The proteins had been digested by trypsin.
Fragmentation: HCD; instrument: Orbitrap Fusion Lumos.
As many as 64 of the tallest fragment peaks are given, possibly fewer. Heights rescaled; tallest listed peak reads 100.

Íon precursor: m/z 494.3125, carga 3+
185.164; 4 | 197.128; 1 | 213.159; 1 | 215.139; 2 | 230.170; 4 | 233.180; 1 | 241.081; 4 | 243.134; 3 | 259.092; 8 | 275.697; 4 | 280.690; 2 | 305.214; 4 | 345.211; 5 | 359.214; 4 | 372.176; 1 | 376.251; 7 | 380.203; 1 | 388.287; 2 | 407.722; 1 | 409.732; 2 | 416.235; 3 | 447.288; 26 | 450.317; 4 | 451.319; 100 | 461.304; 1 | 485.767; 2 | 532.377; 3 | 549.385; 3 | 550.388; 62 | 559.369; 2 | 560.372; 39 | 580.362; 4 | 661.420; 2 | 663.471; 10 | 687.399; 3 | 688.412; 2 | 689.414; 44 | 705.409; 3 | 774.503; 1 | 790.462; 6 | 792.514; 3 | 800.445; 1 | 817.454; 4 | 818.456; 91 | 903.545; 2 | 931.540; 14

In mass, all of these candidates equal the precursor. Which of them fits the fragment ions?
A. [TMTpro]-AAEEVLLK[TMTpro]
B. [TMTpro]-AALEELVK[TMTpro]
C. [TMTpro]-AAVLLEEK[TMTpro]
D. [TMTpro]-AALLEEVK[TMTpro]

Answer: B

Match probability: 99%
Peak assignments: 451.319 -> y1+ | 550.388 -> y2+ | 275.697 -> y2++ | 663.471 -> y3+ | 792.514 -> y4+ | 376.251 -> b1+ | 447.288 -> b2+ | 560.372 -> b3+ | 689.414 -> b4+ | 818.456 -> b5+ | 931.540 -> b6+ | 774.503 -> y4-H2O+ | 903.545 -> y5-H2O+ | 800.445 -> b5-H2O+ | 532.377 -> a3+ | 661.420 -> a4+ | 790.462 -> a5+ | 185.164 -> int LV-CO | 213.159 -> int LV | 215.139 -> int LE-CO | 241.081 -> int EE-H2O | 243.134 -> int LE | 259.092 -> int EE | 372.176 -> int LEE | 305.214 -> whole tag